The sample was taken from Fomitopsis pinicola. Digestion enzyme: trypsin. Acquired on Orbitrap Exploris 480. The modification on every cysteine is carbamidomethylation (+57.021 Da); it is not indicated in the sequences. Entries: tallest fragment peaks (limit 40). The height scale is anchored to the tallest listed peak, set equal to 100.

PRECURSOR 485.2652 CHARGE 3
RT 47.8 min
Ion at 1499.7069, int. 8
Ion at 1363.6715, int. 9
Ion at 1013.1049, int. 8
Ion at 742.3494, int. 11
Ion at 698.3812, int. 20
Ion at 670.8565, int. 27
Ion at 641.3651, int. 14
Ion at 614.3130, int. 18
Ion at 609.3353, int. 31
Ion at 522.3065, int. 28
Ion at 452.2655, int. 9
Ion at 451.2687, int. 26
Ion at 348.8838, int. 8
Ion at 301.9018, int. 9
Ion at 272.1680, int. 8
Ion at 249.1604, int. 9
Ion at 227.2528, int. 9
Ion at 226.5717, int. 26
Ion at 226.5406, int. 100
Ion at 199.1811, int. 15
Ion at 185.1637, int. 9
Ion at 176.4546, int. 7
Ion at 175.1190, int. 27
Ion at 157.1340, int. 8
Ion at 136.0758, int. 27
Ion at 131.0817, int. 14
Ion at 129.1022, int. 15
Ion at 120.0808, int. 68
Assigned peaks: {"120.08": "imm(F)", "136.08": "imm(Y)", "175.12": "y1", "199.18": "a2", "451.27": "y3", "522.31": "y4", "609.34": "y5", "614.31": "y10++", "641.37": "b5", "670.86": "y11++", "698.38": "b6"}
Proposed peptide: IIREEGFSALYR
Est. probability: 99%
Chemical formula: C66H104N18O19
Theoretical neutral mass: 1452.7725 Da
Mass error: +0.9 ppm
Protein match: Mitochondrial carrier (FOMPIDRAFT_1059226, S8ECT7)